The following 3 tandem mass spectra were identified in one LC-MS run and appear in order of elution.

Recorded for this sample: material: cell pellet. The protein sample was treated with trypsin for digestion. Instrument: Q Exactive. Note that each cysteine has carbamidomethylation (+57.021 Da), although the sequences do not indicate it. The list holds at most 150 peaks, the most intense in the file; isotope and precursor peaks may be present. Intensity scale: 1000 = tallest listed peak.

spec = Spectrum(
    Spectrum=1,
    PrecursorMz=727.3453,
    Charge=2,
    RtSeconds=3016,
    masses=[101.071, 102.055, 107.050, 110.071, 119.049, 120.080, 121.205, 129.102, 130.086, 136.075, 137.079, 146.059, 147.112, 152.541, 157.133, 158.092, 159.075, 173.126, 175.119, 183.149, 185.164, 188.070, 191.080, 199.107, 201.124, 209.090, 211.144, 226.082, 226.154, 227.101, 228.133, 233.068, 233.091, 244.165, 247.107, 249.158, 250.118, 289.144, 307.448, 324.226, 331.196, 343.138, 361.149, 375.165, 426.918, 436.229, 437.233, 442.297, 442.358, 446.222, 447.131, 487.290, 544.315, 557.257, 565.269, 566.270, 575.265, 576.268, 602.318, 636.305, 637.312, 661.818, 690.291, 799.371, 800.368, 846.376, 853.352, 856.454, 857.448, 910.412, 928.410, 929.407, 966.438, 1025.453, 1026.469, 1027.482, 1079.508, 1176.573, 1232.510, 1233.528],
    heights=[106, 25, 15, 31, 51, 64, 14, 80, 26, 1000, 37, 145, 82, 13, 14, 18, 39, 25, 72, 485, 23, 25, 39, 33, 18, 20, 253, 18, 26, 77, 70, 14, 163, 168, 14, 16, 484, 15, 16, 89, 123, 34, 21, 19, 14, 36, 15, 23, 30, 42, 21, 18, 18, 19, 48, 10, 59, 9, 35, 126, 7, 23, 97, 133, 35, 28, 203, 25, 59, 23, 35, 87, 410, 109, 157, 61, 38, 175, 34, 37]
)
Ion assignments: 147.112: y1 +K; 244.165: y2 +P; 331.196: y3 +S; 446.222: y4 +D; 575.265: y5 +E; 690.291: y6 +D; 853.352: y7 +Y; 966.438: y8 +L; 1176.573: y10 +PI; 375.165: b3 +NYP; 129.102: y1-H2O; 130.086: y1-NH3; 226.154: y2-H2O; 557.257: y5-H2O; 250.118: a2; 183.149: internal-PI-CO; 211.144: internal-PI; 324.226: internal-PIL; 447.131: internal-DEDS; 487.290: internal-YPIL; 602.318: internal-PILYD; 102.055: Imm-E; 136.075: Imm-Y; 137.079: Imm-Y M+1; 576.268: y5 M+1
Best hit: NYPILYDEDSPK (99%)
Molecular formula: C66H96N14O23
Precursor error: -0.8 ppm
Source protein: Toxin-antitoxin system, antitoxin component, ribbon-helix-helix domain protein (HMPREF9195_00506, A0AA87NUK9)
Observed mass: 1452.676 Da

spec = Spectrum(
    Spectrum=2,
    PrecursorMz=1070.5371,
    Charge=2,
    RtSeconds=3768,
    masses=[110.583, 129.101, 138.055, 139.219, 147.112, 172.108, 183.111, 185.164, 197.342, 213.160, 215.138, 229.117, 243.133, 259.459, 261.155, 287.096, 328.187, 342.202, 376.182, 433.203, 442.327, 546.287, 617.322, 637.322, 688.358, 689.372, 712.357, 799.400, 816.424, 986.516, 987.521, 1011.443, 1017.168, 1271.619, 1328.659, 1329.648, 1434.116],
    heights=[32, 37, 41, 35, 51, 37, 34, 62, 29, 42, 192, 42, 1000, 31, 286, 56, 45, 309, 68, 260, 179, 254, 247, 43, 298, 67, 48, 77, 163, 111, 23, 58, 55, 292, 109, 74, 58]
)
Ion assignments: 147.112: y1 +K; 261.155: y3 +GG; 376.182: y4 +D; 433.203: y5 +G; 546.287: y6 +L; 617.322: y7 +A; 688.358: y8 +A; 816.424: y9 +Q; 986.516: y11 +GI; 1328.659: y15; 243.133: b2 +IE; 342.202: b3 +V; 129.101: y1-H2O; 799.400: y9-NH3; 215.138: a2; 185.164: internal-VI-CO; 213.160: internal-VI; 229.117: internal-EV; 287.096: internal-DGN; 328.187: internal-VID; 987.521: y11 M+1
Best hit: IEVIDGNAGPGMGIQAALGDGGK (99%)
Molecular formula: C90H150N26O32S
Precursor error: -1.6 ppm
Source protein: Glycine/betaine/sarcosine/D-proline reductase family selenoprotein B (HMPREF9195_00486, A0AA87TFR0)
Observed mass: 2139.060 Da

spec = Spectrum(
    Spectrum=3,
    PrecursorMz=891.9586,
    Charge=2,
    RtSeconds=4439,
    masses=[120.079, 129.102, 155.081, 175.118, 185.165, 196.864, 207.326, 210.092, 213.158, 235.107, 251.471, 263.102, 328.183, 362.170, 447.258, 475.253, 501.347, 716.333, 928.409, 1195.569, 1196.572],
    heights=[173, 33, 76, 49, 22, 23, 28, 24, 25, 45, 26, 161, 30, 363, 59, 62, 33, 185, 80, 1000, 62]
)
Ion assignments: 175.118: y1 +R; 716.333: y6; 928.409: y8 +PD; 1195.569: y11 +PGI; 263.102: b2 +FD; 362.170: b3 +V; 475.253: b4 +I; 235.107: a2; 447.258: a4; 155.081: internal-PG; 185.165: internal-VI-CO; 213.158: internal-VI; 328.183: internal-DVI; 120.079: Imm-F; 1196.572: y11 M+1
Best hit: FDVIIPGIPDSYGYAR (90%)
Molecular formula: C84H123N19O24
Precursor error: +2.1 ppm
Source protein: Tetratricopeptide repeat protein (HMPREF9195_02016, A0AA87TFR2)
Observed mass: 1781.903 Da